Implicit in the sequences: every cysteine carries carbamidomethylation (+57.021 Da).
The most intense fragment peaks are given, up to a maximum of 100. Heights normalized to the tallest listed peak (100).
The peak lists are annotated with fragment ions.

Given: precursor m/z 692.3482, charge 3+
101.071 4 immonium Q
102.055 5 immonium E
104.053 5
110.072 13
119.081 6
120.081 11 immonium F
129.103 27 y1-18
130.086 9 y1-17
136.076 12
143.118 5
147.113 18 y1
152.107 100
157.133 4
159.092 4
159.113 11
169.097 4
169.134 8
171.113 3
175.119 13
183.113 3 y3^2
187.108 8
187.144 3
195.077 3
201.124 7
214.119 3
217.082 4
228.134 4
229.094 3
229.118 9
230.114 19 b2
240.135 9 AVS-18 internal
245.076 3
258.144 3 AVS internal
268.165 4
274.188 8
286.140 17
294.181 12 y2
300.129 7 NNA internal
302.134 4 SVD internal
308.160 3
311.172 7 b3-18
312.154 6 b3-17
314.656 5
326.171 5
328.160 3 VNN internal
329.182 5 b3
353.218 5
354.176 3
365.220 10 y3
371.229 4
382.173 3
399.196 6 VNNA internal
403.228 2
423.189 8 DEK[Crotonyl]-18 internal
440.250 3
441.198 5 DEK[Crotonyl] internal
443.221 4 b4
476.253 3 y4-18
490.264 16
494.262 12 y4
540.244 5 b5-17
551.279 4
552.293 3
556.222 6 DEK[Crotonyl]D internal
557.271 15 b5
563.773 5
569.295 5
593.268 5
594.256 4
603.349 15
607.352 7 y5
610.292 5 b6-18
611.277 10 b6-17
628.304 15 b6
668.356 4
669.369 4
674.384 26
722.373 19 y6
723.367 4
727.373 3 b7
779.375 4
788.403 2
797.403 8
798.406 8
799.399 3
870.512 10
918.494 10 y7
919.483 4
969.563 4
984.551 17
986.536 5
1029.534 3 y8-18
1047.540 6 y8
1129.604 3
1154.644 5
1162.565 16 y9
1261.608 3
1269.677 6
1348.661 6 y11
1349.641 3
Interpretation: TQVNNAVSVDEK[Crotonyl]DIEAFK
Estimated probability: 0.99
Other contenders: none close
PTMs: crotonylation on K12 | Error: +0.4 ppm | Bond coverage: 15 of 17 | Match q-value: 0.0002 | Protein match: PTS system mannose-specific EIIAB component (manX, P69799) | Protein's organism: Escherichia coli | Precursor neutral mass: 2074.023 Da | Stretches of unproven order: T1-Q2, S8-V9

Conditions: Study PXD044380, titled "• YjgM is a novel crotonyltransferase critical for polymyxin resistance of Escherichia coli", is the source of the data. The analysed material came from Escherichia coli. Sample details: material: whole-cell protein; genotype: wild type; extract: crotonyl-lysine peptide enrichment. Digest: trypsin. Spectra were recorded on Q Exactive using HCD fragmentation.